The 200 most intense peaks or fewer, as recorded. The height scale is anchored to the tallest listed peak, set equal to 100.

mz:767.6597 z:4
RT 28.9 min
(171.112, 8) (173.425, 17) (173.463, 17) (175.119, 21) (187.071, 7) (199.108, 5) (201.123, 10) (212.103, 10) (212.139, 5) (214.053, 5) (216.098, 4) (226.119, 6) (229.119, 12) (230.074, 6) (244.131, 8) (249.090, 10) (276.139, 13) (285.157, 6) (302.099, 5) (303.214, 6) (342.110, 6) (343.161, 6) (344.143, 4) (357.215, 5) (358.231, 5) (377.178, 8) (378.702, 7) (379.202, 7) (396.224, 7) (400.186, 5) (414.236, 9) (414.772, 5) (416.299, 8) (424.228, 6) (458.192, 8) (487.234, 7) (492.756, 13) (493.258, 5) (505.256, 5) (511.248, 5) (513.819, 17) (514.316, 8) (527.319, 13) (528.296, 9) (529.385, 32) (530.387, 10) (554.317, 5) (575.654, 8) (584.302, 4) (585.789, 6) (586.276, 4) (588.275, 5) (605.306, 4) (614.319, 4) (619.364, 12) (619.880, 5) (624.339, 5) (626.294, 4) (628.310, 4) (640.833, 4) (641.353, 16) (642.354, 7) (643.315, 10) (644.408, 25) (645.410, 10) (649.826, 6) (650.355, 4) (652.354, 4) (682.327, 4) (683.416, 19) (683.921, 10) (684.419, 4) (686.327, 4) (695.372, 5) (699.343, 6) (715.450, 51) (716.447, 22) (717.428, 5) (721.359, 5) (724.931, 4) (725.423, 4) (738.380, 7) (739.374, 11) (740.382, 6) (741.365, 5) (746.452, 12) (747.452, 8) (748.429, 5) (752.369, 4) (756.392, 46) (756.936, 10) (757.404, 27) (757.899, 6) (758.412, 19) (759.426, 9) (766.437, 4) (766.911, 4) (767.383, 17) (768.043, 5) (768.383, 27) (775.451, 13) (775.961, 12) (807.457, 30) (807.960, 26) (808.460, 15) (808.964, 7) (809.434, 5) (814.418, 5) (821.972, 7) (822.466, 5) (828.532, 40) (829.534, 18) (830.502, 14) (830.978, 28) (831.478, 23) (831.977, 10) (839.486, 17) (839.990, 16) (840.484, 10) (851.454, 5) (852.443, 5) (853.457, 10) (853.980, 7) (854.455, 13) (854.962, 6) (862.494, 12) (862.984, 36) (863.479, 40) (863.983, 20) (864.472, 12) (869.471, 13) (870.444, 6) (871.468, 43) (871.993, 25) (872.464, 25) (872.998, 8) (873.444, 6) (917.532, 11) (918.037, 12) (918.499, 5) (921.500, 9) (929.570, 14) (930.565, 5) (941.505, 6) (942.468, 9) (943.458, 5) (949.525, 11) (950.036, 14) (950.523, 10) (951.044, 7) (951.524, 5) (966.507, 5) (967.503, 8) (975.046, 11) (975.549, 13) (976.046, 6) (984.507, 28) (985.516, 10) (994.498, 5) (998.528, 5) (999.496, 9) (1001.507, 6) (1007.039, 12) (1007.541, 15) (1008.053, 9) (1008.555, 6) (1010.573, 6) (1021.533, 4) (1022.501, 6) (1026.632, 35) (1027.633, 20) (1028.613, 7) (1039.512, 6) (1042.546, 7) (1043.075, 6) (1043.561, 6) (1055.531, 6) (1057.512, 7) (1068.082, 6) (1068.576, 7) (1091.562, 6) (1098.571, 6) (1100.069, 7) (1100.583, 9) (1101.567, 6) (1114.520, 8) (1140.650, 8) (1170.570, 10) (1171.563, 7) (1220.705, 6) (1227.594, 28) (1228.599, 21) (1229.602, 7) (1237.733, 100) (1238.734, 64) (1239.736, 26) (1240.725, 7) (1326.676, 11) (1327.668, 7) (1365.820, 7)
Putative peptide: IDKGLNDLDADGVQTM[Oxidation]KPNPTLADLLKR
Probability: 0.99
Competing matches: none
Modified residues: oxidation on M16 | Monoisotopic mass: 3066.6019 Da | Mass error: +2.5 ppm | Backbone bonds with an ion: 26 of 27 | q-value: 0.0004 | Taxon: Fusobacterium nucleatum | Residues whose order the peaks leave open: I1-D2
Ions assigned: [(175.119, "y1"), (303.214, "y2"), (416.299, "y3"), (529.385, "y4"), (644.408, "y5"), (715.450, "y6"), (358.231, "y6++"), (828.532, "y7"), (414.772, "y7++"), (929.570, "y8"), (1026.632, "y9"), (513.819, "y9++"), (1237.733, "y11"), (619.364, "y11++"), (1365.820, "y12"), (683.416, "y12++"), (756.936, "y13++"), (807.457, "y14++"), (871.468, "y15++"), (949.525, "y17++"), (1007.039, "y18++"), (1042.546, "y19++"), (695.372, "y19+++"), (1100.069, "y20++"), (229.119, "b2"), (357.215, "b3"), (414.236, "b4"), (527.319, "b5"), (641.353, "b6"), (756.392, "b7"), (378.702, "b7++"), (869.471, "b8"), (984.507, "b9"), (492.756, "b9++"), (1055.531, "b10"), (1170.570, "b11"), (585.789, "b11++"), (1227.594, "b12"), (1326.676, "b13"), (643.315, "b18+++"), (1220.705, "y11-NH3"), (724.931, "y13-CH4SO++"), (748.429, "y13-NH3++"), (839.486, "y15-CH4SO++"), (862.494, "y15-H2O++"), (862.984, "y15-NH3++"), (917.532, "y17-CH4SO++"), (975.046, "y18-CH4SO++"), (998.528, "y18-NH3++"), (1068.082, "y20-CH4SO++"), (1091.562, "y20-NH3++"), (396.224, "b4-H2O"), (199.108, "b4-NH3++"), (624.339, "b6-NH3"), (738.380, "b7-H2O"), (739.374, "b7-NH3"), (851.454, "b8-H2O"), (852.443, "b8-NH3"), (966.507, "b9-H2O"), (201.123, "a2"), (171.112, "int. GL"), (187.071, "int. DA"), (212.103, "int. PN"), (244.131, "int. DK"), (249.090, "int. TM[Oxidation]"), (276.139, "int. M[Oxidation]K"), (285.157, "int. GLN"), (302.099, "int. DAD"), (343.161, "int. LND"), (344.143, "int. DLD"), (400.186, "int. GLND"), (458.192, "int. NDLD"), (487.234, "int. M[Oxidation]KPN"), (493.258, "b9++ M+1"), (530.387, "y4 M+1"), (642.354, "b6 M+1"), (645.410, "y5 M+1"), (683.921, "y12++ M+1"), (684.419, "y12++ M+2"), (716.447, "y6 M+1"), (740.382, "b7-NH3 M+1"), (807.960, "y14++ M+1"), (808.460, "y14++ M+2"), (808.964, "y14++ M+3"), (829.534, "y7 M+1"), (839.990, "y15-CH4SO++ M+1"), (840.484, "y15-CH4SO++ M+2"), (863.479, "y15-NH3++ M+1"), (863.983, "y15-NH3++ M+2"), (918.037, "y17-CH4SO++ M+1"), (930.565, "y8 M+1"), (975.549, "y18-CH4SO++ M+1"), (976.046, "y18-CH4SO++ M+2"), (985.516, "b9 M+1"), (1007.541, "y18++ M+1"), (1027.633, "y9 M+1"), (1068.576, "y20-CH4SO++ M+1"), (1171.563, "b11 M+1"), (1228.599, "b12 M+1"), (1229.602, "b12 M+2"), (1238.734, "y11 M+1"), (1239.736, "y11 M+2")]

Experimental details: The sample analysed here came from Fusobacterium nucleatum subsp. nucleatum ATCC 23726. Proteins alkylated, acetone precipitated and trypsin digested; peptides desalted and analysed by nano LC-MS/MS on an Orbitrap Fusion with PicoView ion source. Digested with trypsin. Peptides were fragmented with HCD and the spectra were recorded on Orbitrap Fusion.